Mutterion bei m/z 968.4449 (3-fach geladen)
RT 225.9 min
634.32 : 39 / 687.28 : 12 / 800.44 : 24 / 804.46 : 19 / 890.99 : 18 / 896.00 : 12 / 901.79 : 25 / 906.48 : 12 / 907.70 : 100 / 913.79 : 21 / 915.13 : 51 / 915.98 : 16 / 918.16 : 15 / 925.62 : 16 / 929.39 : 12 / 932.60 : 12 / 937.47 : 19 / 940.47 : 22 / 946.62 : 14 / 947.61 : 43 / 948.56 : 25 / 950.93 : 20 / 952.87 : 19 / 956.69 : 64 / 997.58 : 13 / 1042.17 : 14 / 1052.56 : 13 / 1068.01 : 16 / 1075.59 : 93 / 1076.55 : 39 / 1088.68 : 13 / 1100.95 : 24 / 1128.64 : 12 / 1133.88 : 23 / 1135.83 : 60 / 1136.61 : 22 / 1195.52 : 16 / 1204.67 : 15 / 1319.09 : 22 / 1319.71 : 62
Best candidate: [TMT6plex]-C[Carbamidomethyl]PEALFQPSFLGM[Oxidation]ESC[Carbamidomethyl]GIHETTF
Conf.: strong, 85%
Other candidates: something else (very weak, 15%)
PTMs: a TMT 6/10/11-plex tag on the N-terminus, carbamidomethylation on C1, oxidation on M13 and carbamidomethylation on C16; Formula: C125[13C]4H192N29[15N]O40S3; Theoretical neutral mass: 2902.3179 Da; Bonds covered: 7 of 22; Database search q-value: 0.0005; Neutral mass: 2902.313 Da; Termini: one end was not made by the enzyme
Fragment assignments: [(634.32, "y5+"), (687.28, "b4+"), (800.44, "b5+"), (804.46, "y7+"), (915.13, "y16++"), (918.16, "b14-H2O++"), (947.61, "b6+"), (948.56, "b6+ iso1"), (1052.56, "y18++"), (1075.59, "b7+"), (1076.55, "b7+ iso1"), (1135.83, "b18++"), (1319.09, "b21++")]

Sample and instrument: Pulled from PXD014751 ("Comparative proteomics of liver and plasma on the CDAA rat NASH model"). Sample origin: Rattus norvegicus. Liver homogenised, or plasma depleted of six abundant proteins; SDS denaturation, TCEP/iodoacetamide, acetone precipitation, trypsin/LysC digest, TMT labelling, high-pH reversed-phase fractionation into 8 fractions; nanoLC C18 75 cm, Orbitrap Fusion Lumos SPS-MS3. Conditions of this sample: strain: Han Wistar (RjHan:WI); time: 12 weeks on diet; diet: CDAA and CSAA animals mixed in one TMT plex. The digest was prepared with trypsin. Spectra were acquired by CID fragmentation; the instrument was Orbitrap Fusion Lumos. The fragment scans are low resolution (about ±0.5 m/z).